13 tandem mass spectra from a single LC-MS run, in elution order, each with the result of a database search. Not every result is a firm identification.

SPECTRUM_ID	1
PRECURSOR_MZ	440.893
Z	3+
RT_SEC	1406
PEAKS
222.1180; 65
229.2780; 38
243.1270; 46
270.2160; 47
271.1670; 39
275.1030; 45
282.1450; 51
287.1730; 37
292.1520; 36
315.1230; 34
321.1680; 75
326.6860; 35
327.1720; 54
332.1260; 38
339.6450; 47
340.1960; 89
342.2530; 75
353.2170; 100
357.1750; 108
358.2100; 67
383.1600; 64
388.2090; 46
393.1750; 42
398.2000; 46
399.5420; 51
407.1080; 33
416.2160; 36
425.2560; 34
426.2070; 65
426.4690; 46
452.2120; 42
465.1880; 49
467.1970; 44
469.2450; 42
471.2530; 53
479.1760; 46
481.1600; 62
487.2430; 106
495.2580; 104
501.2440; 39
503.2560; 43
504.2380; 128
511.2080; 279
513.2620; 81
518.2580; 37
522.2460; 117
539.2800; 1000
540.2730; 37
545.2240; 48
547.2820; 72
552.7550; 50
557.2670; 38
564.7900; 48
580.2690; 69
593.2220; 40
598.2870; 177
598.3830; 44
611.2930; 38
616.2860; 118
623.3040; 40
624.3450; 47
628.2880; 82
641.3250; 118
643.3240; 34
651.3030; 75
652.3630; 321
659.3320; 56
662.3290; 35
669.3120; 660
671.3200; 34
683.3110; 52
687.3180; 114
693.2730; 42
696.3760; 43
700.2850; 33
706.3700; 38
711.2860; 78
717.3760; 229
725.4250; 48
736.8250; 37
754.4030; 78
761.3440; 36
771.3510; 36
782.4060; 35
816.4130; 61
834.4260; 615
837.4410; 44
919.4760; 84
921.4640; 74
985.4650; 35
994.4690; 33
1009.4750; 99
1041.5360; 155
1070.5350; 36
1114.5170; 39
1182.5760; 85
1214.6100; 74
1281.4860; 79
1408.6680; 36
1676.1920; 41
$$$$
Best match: SKAEAE[Dehydrated]ALYQTK
Confidence: medium, 65%
Close rivals: SKAE[Dehydrated]AEALYQTK, very low, 20%
The doubt is over which residue is modified.
Peak identities under the best match:
- 539.2800: y4
- 669.3120: b7
- 834.4260: y7
- 652.3630: y5
- 598.2870: b6
- 641.3250: a7
- 522.2460: y4-NH3
- 487.2430: b5
- 754.4030: a8
- 651.3030: b7-H2O
- 580.2690: b6-H2O
- 358.2100: y3-H2O
- 816.4130: y7-H2O
- 398.2000: b4-H2O
- 469.2450: b5-H2O
- 393.1750: int(YQT)
- 706.3700: y6-NH3
- 287.1730: b3
- 416.2160: b4
- 326.6860: y5²⁺
- 782.4060: b8

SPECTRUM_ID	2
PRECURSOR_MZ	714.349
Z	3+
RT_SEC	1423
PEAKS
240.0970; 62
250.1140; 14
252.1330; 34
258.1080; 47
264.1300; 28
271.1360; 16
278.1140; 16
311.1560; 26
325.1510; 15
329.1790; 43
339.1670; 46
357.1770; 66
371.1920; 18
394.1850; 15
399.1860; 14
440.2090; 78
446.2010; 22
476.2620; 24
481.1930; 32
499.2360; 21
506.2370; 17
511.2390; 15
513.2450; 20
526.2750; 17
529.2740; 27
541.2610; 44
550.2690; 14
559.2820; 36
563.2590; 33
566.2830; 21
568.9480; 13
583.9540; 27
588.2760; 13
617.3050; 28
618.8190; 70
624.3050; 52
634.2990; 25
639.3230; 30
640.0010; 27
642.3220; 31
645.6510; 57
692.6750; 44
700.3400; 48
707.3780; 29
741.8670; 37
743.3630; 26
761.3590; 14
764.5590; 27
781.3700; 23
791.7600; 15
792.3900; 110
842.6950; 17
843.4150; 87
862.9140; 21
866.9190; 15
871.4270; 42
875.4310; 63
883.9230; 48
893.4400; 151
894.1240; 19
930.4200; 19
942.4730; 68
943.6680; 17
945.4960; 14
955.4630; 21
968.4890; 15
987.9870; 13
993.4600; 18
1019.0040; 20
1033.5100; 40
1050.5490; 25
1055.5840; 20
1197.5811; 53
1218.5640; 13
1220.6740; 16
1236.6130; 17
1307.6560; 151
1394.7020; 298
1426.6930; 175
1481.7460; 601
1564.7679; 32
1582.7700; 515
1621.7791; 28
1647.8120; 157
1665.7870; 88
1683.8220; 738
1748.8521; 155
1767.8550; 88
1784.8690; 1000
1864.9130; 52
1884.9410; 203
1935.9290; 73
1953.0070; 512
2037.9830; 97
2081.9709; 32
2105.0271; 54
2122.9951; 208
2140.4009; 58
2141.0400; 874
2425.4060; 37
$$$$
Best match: STS[Dehydrated]VTTTSSASVTTTSNASGRR
Confidence: very low, 15%
Close rivals: ST[Dehydrated]SVTTTSSASVTTTSNASGRR, very low, 15%; S[Dehydrated]TSVTTTSSASVTTTSNASGRR, very low, 10%
The doubt is over which residue is modified.
Peak identities under the best match:
- 1784.8690: y18
- 2141.0400: prec
- 1683.8220: y17
- 1481.7460: y15
- 1582.7700: y16
- 1394.7020: y14
- 1307.6560: y13
- 1665.7870: y17-H2O
- 1767.8550: y18-NH3
- 440.2090: b5-H2O
- 1935.9290: y20-NH3
- 618.8190: y12²⁺
- 942.4730: y19²⁺
- 357.1770: b4
- 240.0970: b3-H2O
- 883.9230: y18-H2O²⁺
- 258.1080: b3
- 339.1670: b4-H2O
- 541.2610: b6-H2O
- 329.1790: a4
- 1033.5100: y10-NH3
- 559.2820: b6
- 1564.7679: y16-H2O
- 642.3220: b7-H2O
- 529.2740: y5-NH3
- 1050.5490: y10
- 1019.0040: y21-NH3²⁺
- 371.1920: int(TS[Dehydrated]VT)
- 1236.6130: y12
- 968.4890: y20-NH3²⁺

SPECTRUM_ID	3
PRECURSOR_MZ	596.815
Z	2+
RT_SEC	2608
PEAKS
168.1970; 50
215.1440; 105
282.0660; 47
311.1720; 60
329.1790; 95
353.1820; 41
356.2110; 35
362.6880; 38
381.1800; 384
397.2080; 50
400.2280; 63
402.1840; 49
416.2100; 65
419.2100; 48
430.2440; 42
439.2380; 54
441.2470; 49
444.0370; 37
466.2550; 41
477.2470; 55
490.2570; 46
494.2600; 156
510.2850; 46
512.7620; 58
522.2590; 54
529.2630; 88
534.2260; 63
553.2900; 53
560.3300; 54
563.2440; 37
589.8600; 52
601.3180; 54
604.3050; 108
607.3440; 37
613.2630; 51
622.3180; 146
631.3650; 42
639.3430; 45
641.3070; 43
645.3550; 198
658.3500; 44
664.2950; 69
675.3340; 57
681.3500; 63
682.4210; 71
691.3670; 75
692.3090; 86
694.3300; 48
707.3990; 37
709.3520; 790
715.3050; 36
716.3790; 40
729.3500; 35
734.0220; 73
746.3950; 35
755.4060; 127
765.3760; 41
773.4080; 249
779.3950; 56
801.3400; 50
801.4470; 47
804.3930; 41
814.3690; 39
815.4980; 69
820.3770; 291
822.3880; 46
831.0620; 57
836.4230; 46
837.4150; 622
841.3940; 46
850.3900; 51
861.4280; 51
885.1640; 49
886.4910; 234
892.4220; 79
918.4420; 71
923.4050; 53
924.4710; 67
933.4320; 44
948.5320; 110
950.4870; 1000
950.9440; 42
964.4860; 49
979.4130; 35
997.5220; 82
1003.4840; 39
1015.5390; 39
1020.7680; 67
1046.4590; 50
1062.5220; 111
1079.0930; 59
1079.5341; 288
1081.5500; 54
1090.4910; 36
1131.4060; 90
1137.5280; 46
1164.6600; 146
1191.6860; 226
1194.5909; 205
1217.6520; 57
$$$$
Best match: IELQSQLSM[Oxidation]K
Confidence: high, 99%
Peak identities:
- 950.4870: y8
- 709.3520: y6
- 837.4150: y7
- 381.1800: y3
- 820.3770: y7-NH3
- 1079.5341: y9
- 773.4080: y7-CH4SO
- 886.4910: y8-CH4SO
- 645.3550: y6-CH4SO
- 494.2600: y4
- 622.3180: y5
- 1062.5220: y9-NH3
- 604.3050: y5-H2O
- 329.1790: int(LQS)
- 416.2100: int(SQLS)
- 681.3500: b6-H2O
- 311.1720: int(LQS-H2O)
- 477.2470: y4-NH3
- 553.2900: b5-H2O
- 419.2100: y7²⁺
- 466.2550: b4-H2O
- 1015.5390: y9-CH4SO
- 356.2110: b3

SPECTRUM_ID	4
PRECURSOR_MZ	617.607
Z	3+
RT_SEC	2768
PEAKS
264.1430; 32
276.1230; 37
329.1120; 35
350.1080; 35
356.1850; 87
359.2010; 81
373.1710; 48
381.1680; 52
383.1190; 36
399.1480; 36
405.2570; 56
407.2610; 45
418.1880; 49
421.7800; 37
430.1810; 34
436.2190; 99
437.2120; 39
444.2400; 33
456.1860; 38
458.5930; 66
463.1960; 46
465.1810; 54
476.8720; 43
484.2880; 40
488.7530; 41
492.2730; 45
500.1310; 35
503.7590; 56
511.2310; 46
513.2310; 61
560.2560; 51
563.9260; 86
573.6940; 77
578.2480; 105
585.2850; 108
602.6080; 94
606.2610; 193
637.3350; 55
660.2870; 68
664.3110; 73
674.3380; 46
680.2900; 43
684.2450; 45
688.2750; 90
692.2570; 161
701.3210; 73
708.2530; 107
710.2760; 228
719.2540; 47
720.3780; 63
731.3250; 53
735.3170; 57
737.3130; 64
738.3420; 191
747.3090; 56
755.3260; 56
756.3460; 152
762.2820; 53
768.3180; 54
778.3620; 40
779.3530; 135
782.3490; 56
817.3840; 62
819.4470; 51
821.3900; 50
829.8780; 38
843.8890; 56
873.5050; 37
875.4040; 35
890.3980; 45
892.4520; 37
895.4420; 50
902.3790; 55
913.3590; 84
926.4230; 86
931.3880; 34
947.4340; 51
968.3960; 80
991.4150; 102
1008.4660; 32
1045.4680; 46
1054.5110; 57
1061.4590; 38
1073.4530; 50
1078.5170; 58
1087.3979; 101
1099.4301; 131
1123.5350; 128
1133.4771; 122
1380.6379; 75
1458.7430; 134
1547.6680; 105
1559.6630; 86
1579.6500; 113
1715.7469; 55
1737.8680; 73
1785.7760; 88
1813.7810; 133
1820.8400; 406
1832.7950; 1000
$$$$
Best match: SGKYDLDFKSPDDPSR with an aluminium ion in place of three protons (+23.958 Da); the site is not settled
Confidence: low, 40%
Peak identities:
- 710.2760: y6
- 692.2570: y6-H2O
- 779.3530: b7
- 1123.5350: b10-H2O
- 436.2190: b4
- 926.4230: b8
- 359.2010: y3
- 1054.5110: b9
- 381.1680: b7-H2O²⁺
- 463.1960: y8²⁺
- 680.2900: b12-H2O²⁺
- 276.1230: b5²⁺
- 399.1480: y7²⁺

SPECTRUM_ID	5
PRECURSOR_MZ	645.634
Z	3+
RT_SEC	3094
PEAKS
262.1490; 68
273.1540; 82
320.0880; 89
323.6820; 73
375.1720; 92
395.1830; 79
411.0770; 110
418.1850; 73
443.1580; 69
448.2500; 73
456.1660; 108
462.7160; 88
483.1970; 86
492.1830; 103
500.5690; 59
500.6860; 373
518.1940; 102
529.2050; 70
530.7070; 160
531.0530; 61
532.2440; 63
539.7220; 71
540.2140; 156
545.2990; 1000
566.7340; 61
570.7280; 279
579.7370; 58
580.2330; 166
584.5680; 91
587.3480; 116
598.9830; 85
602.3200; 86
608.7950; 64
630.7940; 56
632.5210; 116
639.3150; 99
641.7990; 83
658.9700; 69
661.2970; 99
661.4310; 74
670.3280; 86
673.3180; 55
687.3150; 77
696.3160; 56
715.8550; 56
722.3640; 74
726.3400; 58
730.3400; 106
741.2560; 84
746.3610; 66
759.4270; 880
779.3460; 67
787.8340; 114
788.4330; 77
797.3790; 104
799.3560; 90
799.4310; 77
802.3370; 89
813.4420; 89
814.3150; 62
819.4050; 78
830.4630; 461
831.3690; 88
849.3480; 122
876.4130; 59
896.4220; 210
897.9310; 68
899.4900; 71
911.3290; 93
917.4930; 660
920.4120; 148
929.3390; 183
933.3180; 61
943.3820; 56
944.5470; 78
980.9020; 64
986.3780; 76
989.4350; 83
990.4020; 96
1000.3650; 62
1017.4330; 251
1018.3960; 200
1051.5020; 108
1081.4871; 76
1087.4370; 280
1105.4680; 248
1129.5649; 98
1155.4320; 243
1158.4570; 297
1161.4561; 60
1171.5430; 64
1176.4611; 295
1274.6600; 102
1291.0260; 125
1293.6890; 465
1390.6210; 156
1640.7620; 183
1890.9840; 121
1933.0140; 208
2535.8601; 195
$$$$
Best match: SGGSRSFS[Phospho]TASAITPSVSR
Confidence: medium, 65%
Close rivals: SGGS[Phospho]RSFSTASAITPSVSR, very low, 10%; SGGSRS[Phospho]FSTASAITPSVSR, very low, 10%; S[Phospho]GGSRSFSTASAITPSVSR, very low, 5%
The doubt is over which residue is modified.
Peak identities under the best match:
- 545.2990: y5
- 759.4270: y7
- 917.4930: y9
- 830.4630: y8
- 500.6860: b10-H2O²⁺
- 1158.4570: b12-H2O
- 1176.4611: b12
- 1087.4370: b11-H2O
- 1018.3960: b10
- 929.3390: b9-H2O
- 580.2330: b12-NH3²⁺
- 1390.6210: b14
- 920.4120: b10-H3PO4
- 787.8340: b16²⁺
- 661.2970: b7-H2O
- 990.4020: a10
- 813.4420: y8-NH3
- 273.1540: y5²⁺
- 323.6820: y6²⁺
- 448.2500: y4
- 899.4900: y9-H2O
- 262.1490: y2
- 532.2440: b6
- 1000.3650: b10-H2O
- 579.7370: b12-H2O²⁺

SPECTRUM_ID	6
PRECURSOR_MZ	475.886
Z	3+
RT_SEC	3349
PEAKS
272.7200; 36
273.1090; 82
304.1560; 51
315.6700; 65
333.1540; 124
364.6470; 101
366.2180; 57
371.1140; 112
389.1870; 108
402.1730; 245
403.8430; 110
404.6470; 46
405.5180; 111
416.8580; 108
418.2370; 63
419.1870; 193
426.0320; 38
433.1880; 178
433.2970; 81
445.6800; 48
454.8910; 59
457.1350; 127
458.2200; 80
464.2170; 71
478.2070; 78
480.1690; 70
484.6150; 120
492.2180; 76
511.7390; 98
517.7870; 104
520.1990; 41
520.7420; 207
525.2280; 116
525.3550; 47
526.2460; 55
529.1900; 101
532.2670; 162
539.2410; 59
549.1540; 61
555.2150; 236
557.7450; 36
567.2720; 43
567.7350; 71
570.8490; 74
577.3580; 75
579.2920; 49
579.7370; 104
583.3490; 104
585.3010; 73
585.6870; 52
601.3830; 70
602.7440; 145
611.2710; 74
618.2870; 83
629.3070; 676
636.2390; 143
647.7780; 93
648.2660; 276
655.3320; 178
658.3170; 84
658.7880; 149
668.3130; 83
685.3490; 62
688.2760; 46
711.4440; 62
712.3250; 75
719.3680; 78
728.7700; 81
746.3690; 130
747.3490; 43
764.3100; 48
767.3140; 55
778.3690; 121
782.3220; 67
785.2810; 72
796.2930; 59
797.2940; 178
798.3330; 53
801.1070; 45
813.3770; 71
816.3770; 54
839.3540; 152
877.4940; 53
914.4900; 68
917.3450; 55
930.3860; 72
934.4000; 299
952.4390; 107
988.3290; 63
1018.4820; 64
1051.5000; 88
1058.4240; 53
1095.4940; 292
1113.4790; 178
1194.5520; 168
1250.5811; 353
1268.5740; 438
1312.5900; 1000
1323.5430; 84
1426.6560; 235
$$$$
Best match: IM[Oxidation]NVIGEPIDER + an aluminium ion in place of three protons (+23.958 Da) (site open)
Confidence: fairly high, 90%
Peak identities:
- 1312.5900: y11
- 419.1870: y3
- 532.2670: y4
- 839.3540: y7
- 389.1870: y10³⁺
- 952.4390: y8
- 647.7780: y11-H2O²⁺
- 1051.5000: y9
- 782.3220: y6
- 526.2460: y9²⁺
- 304.1560: y2
- 764.3100: y6-H2O

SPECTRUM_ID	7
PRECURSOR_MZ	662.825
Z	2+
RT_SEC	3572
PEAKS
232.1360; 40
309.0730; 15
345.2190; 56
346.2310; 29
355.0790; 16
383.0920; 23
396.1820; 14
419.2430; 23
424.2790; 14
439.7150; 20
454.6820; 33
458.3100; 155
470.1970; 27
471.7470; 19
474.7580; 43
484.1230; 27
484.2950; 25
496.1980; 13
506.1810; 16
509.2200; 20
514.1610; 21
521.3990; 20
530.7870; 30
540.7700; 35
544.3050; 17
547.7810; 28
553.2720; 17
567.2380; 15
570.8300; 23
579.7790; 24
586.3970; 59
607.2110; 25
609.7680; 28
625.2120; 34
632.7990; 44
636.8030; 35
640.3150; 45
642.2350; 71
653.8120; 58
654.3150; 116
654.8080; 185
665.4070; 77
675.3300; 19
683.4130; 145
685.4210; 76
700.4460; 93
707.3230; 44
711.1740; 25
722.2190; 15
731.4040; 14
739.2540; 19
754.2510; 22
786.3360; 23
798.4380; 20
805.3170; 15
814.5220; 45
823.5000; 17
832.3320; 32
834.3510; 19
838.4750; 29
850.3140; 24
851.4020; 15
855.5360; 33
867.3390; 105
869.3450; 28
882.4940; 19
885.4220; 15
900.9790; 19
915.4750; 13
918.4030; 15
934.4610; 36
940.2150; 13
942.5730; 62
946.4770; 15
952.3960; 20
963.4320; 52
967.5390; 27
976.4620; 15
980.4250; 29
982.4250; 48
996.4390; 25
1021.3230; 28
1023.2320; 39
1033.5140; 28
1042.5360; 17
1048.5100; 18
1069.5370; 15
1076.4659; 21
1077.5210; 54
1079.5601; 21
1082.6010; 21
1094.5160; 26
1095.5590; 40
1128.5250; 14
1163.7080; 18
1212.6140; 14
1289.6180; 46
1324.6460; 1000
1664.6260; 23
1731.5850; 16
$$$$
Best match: NDEELNKLLGR with an aluminium ion in place of three protons (+23.958 Da); the site is not settled
Confidence: fairly high, 90%
Peak identities:
- 1324.6460: prec
- 458.3100: y4
- 683.4130: y6-NH3
- 654.3150: prec-NH3²⁺
- 867.3390: b7
- 700.4460: y6
- 942.5730: y8
- 586.3970: y5
- 653.8120: prec-H2O²⁺
- 345.2190: y3
- 1095.5590: y9
- 232.1360: y2
- 625.2120: b5
- 980.4250: b8
- 850.3140: b7-NH3
- 1076.4659: b9-NH3
- 739.2540: b6
- 355.0790: a3
- 722.2190: b6-NH3

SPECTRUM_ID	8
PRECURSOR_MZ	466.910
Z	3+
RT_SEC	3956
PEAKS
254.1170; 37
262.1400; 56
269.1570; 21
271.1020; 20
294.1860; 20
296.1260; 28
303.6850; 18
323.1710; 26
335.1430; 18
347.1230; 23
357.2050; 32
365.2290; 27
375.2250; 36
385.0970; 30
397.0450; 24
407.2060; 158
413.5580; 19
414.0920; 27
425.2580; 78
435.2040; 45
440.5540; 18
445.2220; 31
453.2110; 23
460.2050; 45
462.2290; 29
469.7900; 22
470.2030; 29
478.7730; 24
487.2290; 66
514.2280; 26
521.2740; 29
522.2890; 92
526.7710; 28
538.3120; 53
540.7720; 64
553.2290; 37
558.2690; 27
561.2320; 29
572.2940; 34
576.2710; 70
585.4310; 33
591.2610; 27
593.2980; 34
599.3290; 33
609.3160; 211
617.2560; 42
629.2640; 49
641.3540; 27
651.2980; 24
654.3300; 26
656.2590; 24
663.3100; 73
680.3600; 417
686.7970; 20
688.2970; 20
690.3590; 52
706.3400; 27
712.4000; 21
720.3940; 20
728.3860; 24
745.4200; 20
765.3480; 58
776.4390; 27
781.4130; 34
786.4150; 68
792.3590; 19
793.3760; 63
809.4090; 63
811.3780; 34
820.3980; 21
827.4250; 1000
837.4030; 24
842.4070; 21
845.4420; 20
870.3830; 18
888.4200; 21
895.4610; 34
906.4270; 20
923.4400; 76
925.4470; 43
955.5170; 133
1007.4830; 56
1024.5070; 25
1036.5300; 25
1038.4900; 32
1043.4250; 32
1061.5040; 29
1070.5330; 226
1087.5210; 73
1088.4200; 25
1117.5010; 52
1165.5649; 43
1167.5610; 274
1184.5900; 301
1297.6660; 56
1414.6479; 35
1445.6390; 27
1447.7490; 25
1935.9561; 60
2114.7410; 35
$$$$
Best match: TLNN[Deamidated]KFASFIDK
Confidence: medium, 70%
Close rivals: TLN[Deamidated]NKFASFIDK, very low, 25%
The doubt is over which residue is modified.
Peak identities under the best match:
- 827.4250: y7
- 680.3600: y6
- 1184.5900: y10
- 1167.5610: y10-NH3
- 1070.5330: y9
- 609.3160: y5
- 955.5170: y8
- 522.2890: y4
- 809.4090: y7-H2O
- 262.1400: y2
- 1007.4830: b9-NH3
- 1297.6660: y11
- 375.2250: y3
- 572.2940: b5
- 357.2050: y3-H2O
- 462.2290: int(N[Deamidated]KFA)
- 526.7710: y9-H2O²⁺
- 1024.5070: b9
- 453.2110: int(FASF)

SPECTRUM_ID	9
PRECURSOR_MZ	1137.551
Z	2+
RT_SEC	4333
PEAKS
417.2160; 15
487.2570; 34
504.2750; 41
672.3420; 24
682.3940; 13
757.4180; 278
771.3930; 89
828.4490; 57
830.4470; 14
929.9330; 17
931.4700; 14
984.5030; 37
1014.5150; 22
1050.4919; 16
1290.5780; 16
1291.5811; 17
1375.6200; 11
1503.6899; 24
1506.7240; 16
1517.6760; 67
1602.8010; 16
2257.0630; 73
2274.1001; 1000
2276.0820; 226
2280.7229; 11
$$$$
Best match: SSQLAGQVNVEM[Oxidation]DAAPGVDLTR
Confidence: fairly high, 90%
Peak identities:
- 2274.1001: prec
- 757.4180: y7
- 771.3930: b8
- 1517.6760: b15
- 828.4490: y8
- 504.2750: y4
- 984.5030: b10
- 487.2570: b5
- 672.3420: b7
- 1503.6899: y14
- 1014.5150: y10
- 929.9330: y18²⁺
- 1291.5811: y12+i
- 1602.8010: y15
- 1290.5780: y12
- 1375.6200: b13

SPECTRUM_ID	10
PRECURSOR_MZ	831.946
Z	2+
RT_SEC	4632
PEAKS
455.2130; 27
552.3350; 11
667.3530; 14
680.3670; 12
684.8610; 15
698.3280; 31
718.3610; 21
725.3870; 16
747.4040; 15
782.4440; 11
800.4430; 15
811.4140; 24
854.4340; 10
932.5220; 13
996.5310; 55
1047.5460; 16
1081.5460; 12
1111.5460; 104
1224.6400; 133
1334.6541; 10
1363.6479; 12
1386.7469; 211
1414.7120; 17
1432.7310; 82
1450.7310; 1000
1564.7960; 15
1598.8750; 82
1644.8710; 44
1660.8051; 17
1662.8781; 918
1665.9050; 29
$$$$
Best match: VIPELN[Deamidated]GKLTGM[Oxidation]AFR
Confidence: fairly high, 90%
Peak identities:
- 1450.7310: y13
- 1662.8781: prec
- 1224.6400: y11
- 1111.5460: y10
- 1432.7310: y13-H2O
- 996.5310: y9
- 698.3280: y6
- 455.2130: int(PELN[Deamidated])
- 811.4140: y7
- 667.3530: b6
- 552.3350: b5

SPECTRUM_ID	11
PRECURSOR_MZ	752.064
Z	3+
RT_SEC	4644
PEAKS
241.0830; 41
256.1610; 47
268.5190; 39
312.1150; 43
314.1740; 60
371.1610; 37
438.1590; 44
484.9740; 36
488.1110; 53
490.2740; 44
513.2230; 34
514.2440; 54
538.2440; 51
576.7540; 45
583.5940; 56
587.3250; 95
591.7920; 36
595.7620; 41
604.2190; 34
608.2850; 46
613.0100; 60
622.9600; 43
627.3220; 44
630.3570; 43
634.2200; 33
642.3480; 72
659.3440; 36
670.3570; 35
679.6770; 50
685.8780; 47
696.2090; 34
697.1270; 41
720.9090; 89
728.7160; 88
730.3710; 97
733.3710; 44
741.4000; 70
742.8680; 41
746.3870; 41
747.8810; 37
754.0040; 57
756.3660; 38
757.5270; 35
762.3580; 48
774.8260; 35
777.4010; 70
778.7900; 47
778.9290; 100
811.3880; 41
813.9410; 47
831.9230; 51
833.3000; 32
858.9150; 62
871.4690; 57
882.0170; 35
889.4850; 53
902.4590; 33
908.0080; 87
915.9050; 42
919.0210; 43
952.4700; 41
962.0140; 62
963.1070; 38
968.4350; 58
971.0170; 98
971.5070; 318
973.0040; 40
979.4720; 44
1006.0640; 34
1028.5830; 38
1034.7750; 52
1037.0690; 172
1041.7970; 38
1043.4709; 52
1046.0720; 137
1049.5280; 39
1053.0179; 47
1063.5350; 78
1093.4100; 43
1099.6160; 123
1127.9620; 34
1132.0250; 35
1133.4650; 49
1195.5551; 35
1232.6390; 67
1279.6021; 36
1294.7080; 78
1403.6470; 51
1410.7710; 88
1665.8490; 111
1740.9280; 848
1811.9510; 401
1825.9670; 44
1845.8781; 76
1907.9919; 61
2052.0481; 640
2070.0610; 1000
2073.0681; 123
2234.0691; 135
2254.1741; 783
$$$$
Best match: ALEEANADLEVKIRDW[Trp->Kynurenin]HLK
Confidence: very low, 35%
Peak identities:
- 2070.0610: y17
- 1740.9280: y14
- 2052.0481: y17-H2O
- 1811.9510: y15
- 1099.6160: y8
- 971.0170: y16²⁺
- 587.3250: y4
- 720.9090: y11²⁺
- 962.0140: y16-H2O²⁺
- 314.1740: b3
- 514.2440: b5
- 813.9410: y13²⁺
- 746.3870: prec-NH3³⁺

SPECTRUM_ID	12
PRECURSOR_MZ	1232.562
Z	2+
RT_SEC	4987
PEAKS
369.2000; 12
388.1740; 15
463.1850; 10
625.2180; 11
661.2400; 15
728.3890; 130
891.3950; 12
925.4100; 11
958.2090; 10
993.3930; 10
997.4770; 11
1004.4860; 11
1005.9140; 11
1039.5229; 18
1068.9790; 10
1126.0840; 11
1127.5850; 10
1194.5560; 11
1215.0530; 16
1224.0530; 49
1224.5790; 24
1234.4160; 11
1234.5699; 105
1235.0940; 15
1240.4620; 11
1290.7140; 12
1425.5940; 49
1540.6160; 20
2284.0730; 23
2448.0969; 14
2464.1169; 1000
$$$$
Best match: IEGSNKVPVDPATYGQFYGGDSY
Confidence: low, 60%
Peak identities:
- 2464.1169: prec
- 728.3890: b7
- 1224.0530: prec-NH3²⁺
- 1425.5940: y13
- 1540.6160: y14
- 1039.5229: b10
- 661.2400: y6
- 1240.4620: y11-NH3
- 993.3930: y9

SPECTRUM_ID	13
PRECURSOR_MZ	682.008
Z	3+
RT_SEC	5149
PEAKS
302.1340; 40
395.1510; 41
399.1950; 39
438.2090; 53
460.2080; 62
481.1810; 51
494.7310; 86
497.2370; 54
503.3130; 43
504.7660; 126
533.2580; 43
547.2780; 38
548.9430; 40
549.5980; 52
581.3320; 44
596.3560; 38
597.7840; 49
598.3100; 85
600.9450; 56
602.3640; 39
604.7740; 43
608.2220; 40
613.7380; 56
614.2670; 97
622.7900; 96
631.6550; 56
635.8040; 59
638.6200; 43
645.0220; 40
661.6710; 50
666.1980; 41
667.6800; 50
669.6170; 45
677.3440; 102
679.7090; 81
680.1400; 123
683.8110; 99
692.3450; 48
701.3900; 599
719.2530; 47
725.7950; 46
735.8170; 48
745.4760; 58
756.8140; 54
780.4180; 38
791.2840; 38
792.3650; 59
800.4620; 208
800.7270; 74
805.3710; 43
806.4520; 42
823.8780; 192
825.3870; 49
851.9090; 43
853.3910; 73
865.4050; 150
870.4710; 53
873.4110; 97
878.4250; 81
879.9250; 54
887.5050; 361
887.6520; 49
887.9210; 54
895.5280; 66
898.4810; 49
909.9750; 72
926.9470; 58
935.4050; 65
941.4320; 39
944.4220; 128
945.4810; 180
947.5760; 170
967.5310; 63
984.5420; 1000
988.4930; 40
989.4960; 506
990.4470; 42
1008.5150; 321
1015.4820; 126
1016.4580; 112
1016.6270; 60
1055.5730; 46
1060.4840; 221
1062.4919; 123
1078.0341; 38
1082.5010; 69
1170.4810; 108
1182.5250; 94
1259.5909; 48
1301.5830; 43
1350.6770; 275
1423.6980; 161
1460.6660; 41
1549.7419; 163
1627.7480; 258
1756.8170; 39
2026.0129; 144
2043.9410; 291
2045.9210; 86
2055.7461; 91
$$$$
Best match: ILATPPQEDAPSVDIANIR plus an aluminium ion in place of three protons (+23.958 Da), site not determined
Confidence: low, 40%
Peak identities:
- 984.5420: y9
- 701.3900: y6
- 887.5050: y8
- 1627.7480: y15-H2O
- 1060.4840: b10
- 800.4620: y7
- 865.4050: y16-NH3²⁺
- 967.5310: y9-NH3
- 870.4710: y8-NH3
- 597.7840: y11²⁺
- 1055.5730: y10
- 302.1340: int(SVD)
- 1756.8170: b17

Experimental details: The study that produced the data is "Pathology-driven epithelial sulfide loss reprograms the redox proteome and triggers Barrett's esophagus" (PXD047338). Taxon: Homo sapiens. Conditions of this sample: material: esophageal biopsy. Protease: trypsin. Instrument: timsTOF Pro 2.